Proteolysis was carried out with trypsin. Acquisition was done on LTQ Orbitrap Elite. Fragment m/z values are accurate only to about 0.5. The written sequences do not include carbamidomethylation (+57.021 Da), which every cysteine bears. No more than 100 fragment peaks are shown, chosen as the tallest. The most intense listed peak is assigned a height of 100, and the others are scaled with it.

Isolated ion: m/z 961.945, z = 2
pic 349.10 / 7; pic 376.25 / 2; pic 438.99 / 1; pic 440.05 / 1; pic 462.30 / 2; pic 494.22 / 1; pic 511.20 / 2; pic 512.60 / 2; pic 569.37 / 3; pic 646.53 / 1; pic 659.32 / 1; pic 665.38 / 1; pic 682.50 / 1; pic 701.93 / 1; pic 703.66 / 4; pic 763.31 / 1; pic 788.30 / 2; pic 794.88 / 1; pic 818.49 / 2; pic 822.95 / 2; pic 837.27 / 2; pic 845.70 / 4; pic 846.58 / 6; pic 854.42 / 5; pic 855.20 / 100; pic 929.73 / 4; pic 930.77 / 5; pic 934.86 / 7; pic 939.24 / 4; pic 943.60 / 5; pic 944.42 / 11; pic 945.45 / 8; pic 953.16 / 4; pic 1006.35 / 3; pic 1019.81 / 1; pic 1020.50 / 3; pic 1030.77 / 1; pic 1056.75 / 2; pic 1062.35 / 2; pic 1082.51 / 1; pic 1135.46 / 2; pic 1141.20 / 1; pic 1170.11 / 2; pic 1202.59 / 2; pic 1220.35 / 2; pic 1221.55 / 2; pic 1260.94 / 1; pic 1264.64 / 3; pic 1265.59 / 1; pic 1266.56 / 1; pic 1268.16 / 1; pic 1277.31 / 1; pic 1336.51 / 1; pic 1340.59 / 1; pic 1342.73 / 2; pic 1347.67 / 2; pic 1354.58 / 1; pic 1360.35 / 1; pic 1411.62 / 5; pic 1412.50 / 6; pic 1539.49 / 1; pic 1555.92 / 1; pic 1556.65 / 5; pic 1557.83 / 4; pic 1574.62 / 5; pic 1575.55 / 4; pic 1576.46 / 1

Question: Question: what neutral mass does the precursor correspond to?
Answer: The calculation (m/z − 1.00728) × 2 returns 1921.875 Da.

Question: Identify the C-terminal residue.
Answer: The residue is lysine (K).

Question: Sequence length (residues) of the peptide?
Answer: Number of residues: 18.

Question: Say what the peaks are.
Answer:
m/z 349.10: y3
m/z 818.49: y8
m/z 855.20: y16^2+
m/z 953.16: prec-18^2+
m/z 1020.50: y10
m/z 1264.64: y12
m/z 1265.59: y12 M+1
m/z 1411.62: y13
m/z 1556.65: b15-18
m/z 1557.83: b15-18 M+1
m/z 1574.62: b15
m/z 1575.55: b15 M+1

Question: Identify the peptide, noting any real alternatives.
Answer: VDPSLM(ox)EDSDDGPSLPTK(+4)
ID confidence: 0.99

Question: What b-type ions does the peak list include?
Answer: b15.

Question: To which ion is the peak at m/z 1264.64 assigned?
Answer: m/z 1264.64: y12, the last 12 residues (EDSDDGPSLPTK), charge 1+.

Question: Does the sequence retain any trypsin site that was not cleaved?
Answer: No, none.